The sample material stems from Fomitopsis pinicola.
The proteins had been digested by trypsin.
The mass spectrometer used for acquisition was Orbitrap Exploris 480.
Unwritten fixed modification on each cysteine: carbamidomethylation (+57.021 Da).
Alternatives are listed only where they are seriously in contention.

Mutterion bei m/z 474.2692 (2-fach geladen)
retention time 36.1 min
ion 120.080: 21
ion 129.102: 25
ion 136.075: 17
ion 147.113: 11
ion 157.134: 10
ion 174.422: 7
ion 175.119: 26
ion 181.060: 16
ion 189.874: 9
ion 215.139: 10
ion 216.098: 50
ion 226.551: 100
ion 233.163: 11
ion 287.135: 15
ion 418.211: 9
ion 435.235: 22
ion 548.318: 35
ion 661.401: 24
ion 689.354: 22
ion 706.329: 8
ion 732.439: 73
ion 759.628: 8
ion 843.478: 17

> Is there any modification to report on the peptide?
No modification to report.

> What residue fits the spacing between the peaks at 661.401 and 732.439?
For a gap of 71.038, the match is alanine (A), with residue mass 71.037.

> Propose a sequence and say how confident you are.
{"SQAILPYR": "99%"}

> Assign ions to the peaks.
immonium Y 136.075; y1+ 175.119; b2+ 216.098; b3+ 287.135; y3-NH3+ 418.211; y3+ 435.235; y4+ 548.318; y5+ 661.401; y6+ 732.439; y7-NH3+ 843.478